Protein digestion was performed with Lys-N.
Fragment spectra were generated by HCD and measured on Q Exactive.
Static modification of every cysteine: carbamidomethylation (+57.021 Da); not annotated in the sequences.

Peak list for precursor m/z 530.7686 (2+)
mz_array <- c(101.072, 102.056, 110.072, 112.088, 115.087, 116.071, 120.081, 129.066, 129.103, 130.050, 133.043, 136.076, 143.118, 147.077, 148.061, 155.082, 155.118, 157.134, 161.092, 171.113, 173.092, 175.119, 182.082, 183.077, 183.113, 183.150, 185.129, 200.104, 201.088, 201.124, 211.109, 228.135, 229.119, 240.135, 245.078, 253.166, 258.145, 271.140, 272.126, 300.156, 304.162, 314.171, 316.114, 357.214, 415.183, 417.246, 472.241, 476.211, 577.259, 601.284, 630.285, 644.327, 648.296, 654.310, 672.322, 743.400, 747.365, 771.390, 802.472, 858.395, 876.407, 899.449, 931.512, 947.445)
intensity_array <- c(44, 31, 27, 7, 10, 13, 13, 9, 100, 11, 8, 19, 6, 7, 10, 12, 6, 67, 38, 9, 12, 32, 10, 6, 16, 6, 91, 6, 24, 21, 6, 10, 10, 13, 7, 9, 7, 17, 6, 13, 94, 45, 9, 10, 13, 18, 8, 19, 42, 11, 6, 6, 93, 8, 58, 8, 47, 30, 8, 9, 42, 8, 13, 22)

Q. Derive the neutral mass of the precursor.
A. Take the m/z, subtract 1.00728, multiply what remains by 2, and you get 1059.523 Da.

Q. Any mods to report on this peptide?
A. No, there is none to report.

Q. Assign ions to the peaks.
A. 175.119 is y1, 304.162 is y2, 476.211 is y4, 577.259 is y5, 648.296 is y6, 747.365 is y7, 876.407 is y8, 947.445 is y9, 185.129 is b2, 314.171 is b3, 630.285 is y6-H2O, 858.395 is y8-H2O, 157.134 is a2, 143.118 is internal VA-CO, 155.082 is internal AT-H2O, 171.113 is internal VA, 173.092 is internal AT, 183.077 is internal AE-H2O, 201.088 is internal AE, 201.124 is internal EV-CO, 211.109 is internal EV-H2O, 229.119 is internal EV, 245.078 is internal DE, 300.156 is internal AEV, 102.056 is immonium E, 112.088 is immonium R-NH3

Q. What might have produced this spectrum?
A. LAEVATGDER (0.99)

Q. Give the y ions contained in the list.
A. y1, y2, y4, y5, y6, y7, y8 and y9.

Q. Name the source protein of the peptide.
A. 14_3_3 domain-containing protein (A0A1I8IT57), residues 143 to 152 (shared; other genes: 4).

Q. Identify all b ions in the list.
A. b2 and b3.

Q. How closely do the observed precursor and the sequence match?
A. Expected m/z 530.7671; deviation +2.8 ppm.